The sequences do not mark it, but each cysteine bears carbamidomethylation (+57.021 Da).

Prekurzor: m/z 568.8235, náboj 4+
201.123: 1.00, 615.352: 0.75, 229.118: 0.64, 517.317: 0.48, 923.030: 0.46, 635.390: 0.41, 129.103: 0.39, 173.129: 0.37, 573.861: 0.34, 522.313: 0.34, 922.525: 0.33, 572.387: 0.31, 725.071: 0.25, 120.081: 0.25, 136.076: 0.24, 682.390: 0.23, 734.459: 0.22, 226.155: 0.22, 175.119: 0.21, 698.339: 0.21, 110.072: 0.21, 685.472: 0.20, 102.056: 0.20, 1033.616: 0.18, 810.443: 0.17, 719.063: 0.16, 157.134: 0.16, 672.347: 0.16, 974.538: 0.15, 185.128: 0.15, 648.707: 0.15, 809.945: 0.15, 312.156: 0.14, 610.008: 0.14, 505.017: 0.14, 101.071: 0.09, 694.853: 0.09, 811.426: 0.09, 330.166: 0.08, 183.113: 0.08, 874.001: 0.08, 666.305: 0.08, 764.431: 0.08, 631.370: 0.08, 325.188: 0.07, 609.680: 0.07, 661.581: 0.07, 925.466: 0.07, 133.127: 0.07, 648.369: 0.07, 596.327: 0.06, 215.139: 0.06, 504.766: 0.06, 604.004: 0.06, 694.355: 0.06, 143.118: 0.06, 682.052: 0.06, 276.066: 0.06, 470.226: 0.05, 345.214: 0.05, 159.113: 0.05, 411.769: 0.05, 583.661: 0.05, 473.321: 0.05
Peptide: VETVPKEDLDLPNHLVGLKR
Posterior probability: 0.99
Chemical formula: C101H170N28O31
Theoretical neutral mass: 2271.2587 Da
Precursor mass error: +2.7 ppm
Share of listed intensity explained: 59%
Bond coverage: 14 of 19
From protein: DNA polymerase epsilon catalytic subunit A (POLE, Q07864)
Location: 131-150
Residues whose order the peaks leave open: E7-L9, P12-N13, G17-K19
Annotation:
102.056 → imm. E
110.072 → imm. H
175.119 → y1
201.123 → a2
226.155 → PK internal
229.118 → b2
312.156 → b3-H2O
325.188 → LPN internal
330.166 → b3
345.214 → y9+++
411.769 → y7++
470.226 → PKED internal
473.321 → y4
517.317 → y9++
572.387 → y5
573.861 → y10++
615.352 → y16+++
631.370 → y11++
648.369 → y17+++
648.707 → y17+++ isotope
682.052 → y18+++
685.472 → y6
698.339 → PKEDLD internal
725.071 → y19+++
809.945 → y14++
810.443 → y14++ isotope
874.001 → y15++
922.525 → y16++
923.030 → y16++ isotope

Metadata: The sample under study is from Homo sapiens. Experimental condition: extract: whole proteome; method: triplex SILAC (light/medium/heavy), basic reversed-phase fractionation, Q Exactive; silac mix: light DMSO, medium lenalidomide 1 uM, heavy lenalidomide 10 uM; fraction: 09. Cleavage enzyme: trypsin. Fragmentation method: HCD.